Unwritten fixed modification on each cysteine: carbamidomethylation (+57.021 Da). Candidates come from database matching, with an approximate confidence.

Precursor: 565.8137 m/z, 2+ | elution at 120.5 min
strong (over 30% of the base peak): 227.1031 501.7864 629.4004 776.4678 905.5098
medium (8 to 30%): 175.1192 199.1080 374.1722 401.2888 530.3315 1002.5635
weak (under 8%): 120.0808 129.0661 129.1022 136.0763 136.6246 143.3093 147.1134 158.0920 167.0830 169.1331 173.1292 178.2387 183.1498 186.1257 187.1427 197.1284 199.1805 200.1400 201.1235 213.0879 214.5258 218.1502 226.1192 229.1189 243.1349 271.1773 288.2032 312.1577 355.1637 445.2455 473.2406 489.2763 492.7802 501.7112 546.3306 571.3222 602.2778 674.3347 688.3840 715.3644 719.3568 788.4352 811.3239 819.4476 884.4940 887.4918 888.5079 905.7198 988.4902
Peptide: GAPEFVELLR - 0.99
PTMs: none
Formula: C52H83N13O15
Theoretical neutral mass: 1129.6132 Da
Mass error: -0.3 ppm
Backbone bonds with an ion: 8 of 9
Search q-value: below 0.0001
From protein: Muscle M-line assembly protein unc-89 (unc-89, O01761)
Location: 3815-3824
Taxon: Caenorhabditis elegans
Neutral mass: 1129.613 Da
Residues the ladder does not order: G1-A2
Marked peaks: 175.1192 [y1+]; 288.2032 [y2+]; 401.2888 [y3+]; 530.3315 [y4+]; 629.4004 [y5+]; 776.4678 [y6+]; 905.5098 [y7+]; 1002.5635 [y8+]; 501.7864 [y8++]; 129.0661 [b2+]; 226.1192 [b3+]; 355.1637 [b4+]; 158.0920 [y1-NH3+]; 271.1773 [y2-NH3+]; 492.7802 [y8-H2O++]; 199.1080 [int(PE-CO)]; 201.1235 [int(VE-CO)]; 227.1031 [int(PE)]; 229.1189 [int(VE)]; 243.1349 [int(EL)]; 374.1722 [int(PEF)]; 473.2406 [int(PEFV)]; 715.3644 [int(PEFVEL)]; 120.0808 [imm(F)]

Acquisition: The sample comes from Caenorhabditis elegans. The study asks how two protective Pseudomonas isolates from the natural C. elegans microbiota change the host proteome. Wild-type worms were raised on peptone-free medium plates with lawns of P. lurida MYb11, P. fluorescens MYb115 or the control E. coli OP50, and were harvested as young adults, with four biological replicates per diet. Sample details: material: whole body; genotype: wild type; treatment: Escherichia coli OP50 (control); time: 12 h post L4 (young adult); medium: peptone-free medium plates. Proteins were cut into peptides with trypsin. Data were collected with HCD fragmentation on Orbitrap Fusion Lumos.